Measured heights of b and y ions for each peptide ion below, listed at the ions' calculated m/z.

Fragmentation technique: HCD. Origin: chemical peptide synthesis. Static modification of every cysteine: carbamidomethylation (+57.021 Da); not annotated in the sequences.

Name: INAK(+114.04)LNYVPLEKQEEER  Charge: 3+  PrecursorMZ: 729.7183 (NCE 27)
175.119, 100 [y1+]; 228.134, 250 [b2+]; 299.171, 90 [b3+]
304.162, 90 [y2+]; 409.704, 40 [y6++]; 541.309, 100 [b4+]
579.293, 650 [y9++]; 628.828, 90 [y10++]; 690.305, 90 [y5+]
710.359, 120 [y11++]; 767.381, 260 [y12++]; 818.400, 140 [y6+]
823.923, 490 [y13++]; 931.500, 130 [b7+]; 944.992, 190 [y14++]
947.443, 120 [y7+]; 980.510, 480 [y15++]; 1030.568, 110 [b8+]
1037.532, 150 [y16++]; 1060.527, 50 [y8+]; 1157.580, 1000 [y9+]
1256.648, 70 [y10+]

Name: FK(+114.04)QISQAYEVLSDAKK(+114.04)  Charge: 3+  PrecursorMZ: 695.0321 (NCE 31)
261.156, 150 [y1+]; 359.698, 30 [b5++]; 388.219, 30 [y6++]
389.251, 200 [y2+]; 390.214, 60 [b2+]; 423.727, 80 [b6++]
459.246, 210 [b7++]; 460.288, 310 [y3+]; 518.272, 150 [b3+]
540.777, 100 [b8++]; 575.315, 290 [y4+]; 583.806, 20 [y9++]
605.299, 240 [b9++]; 631.356, 140 [b4+]; 654.833, 50 [b10++]
662.347, 1000 [y5+]; 683.354, 20 [y11++]; 718.388, 110 [b5+]
775.431, 790 [y6+]; 846.447, 130 [b6+]; 847.441, 50 [y14++]
874.499, 350 [y7+]; 917.484, 480 [b7+]; 1003.542, 230 [y8+]
1080.547, 80 [b8+]; 1166.605, 70 [y9+]; 1209.590, 220 [b9+]
1237.642, 30 [y10+]; 1308.658, 80 [b10+]

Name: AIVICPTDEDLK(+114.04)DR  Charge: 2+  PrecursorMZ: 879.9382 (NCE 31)
175.119, 60 [y1+]; 185.128, 420 [b2+]; 284.197, 720 [b3+]
397.281, 110 [b4+]; 532.284, 40 [y3+]; 557.312, 40 [b5+]
601.786, 210 [y9++]; 645.368, 130 [y4+]; 681.801, 230 [y10++]
760.395, 50 [y5+]; 889.437, 100 [y6+]; 1004.464, 60 [y7+]
1105.512, 80 [y8+]; 1202.565, 1000 [y9+]; 1362.595, 370 [y10+]
1475.679, 140 [y11+]

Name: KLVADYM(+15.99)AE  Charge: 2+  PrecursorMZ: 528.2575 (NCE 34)
148.060, 1000 [y1+]; 219.098, 800 [y2+]; 242.186, 70 [b2+]
341.255, 190 [b3+]; 345.695, 40 [b6++]; 366.133, 110 [y3+]
412.292, 100 [b4+]; 419.212, 180 [b7++]; 527.319, 220 [b5+]
529.196, 30 [y4+]; 690.382, 490 [b6+]; 837.417, 160 [b7+]
908.455, 70 [b8+]

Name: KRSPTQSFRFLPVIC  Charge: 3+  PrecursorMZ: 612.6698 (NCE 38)
179.048, 1000 [y1+]; 285.203, 40 [b2+]; 292.133, 160 [y2+]
372.235, 20 [b3+]; 544.802, 100 [b9++]; 618.336, 110 [b10++]
674.878, 240 [b11++]; 723.404, 160 [b12++]; 772.938, 400 [b13++]
829.480, 40 [b14++]